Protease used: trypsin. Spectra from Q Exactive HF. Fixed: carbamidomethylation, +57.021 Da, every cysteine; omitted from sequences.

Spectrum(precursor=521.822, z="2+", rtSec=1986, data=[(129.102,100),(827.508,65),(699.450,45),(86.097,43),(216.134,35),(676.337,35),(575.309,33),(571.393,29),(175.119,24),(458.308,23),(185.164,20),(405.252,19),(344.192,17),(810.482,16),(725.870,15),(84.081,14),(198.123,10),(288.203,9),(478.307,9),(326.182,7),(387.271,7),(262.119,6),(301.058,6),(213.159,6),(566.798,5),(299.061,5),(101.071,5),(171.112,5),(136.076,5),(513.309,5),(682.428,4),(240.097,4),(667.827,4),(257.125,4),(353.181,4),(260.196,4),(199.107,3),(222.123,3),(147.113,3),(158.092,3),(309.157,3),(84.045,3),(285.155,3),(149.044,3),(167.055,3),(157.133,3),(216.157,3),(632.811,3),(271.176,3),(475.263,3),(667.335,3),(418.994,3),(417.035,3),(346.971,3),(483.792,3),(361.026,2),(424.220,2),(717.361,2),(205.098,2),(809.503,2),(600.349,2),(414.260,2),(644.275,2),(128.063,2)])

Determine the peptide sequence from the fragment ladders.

Precursor (2+) at m/z 521.822: neutral mass 1041.629 Da.

y-ion series, C-terminus onward, starting at 19.018 (water plus a proton):
y1 175.119: +156.101 = R
y2 288.203: +113.084 = L/I
y3 387.271: +99.068 = V
y4 458.308: +71.037 = A
y5 571.393: +113.085 = L/I
y6 699.450: +128.057 = Q
y7 827.508: +128.058 = Q
From the last y ion to the intact peptide (MH+): 215.13 = a gap (could be K + S, in either order)

In the b series, reading runs from the N-terminus and begins at a proton (1.007):
b2 216.134: +215.127 = a gap (could be K + S, in either order)
b3 344.192: +128.058 = Q

These steps get as far as [gap 215.127]QQLAVLR, leaving the gaps open. Leu and Ile weigh the same, so both are written L.

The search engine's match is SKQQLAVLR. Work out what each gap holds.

SK weighs 215.127, for the gap of 215.127.
Calculated mass 1041.629 Da; observed 1041.629 Da.

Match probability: 99%
Annotated peaks: y7 827.508; y6 699.450; imm(L/I) 86.097; b2 216.134; y5 571.393; y1 175.119; y4 458.308; internal VL-CO 185.164; b3 344.192; y7-NH3 810.482; imm(K-NH3) 84.081; b2-H2O 198.123; y2 288.203; y8(2+) 478.307; b3-H2O 326.182; y3 387.271; internal VL 213.159; imm(Q) 101.071; internal AV 171.112; p-NH3(2+) 513.309; y6-NH3 682.428; internal QQ 257.125; b2-NH3 199.107; y1-NH3 158.092; imm(Q-NH3) 84.045; y2-NH3 271.176; y7(2+) 414.260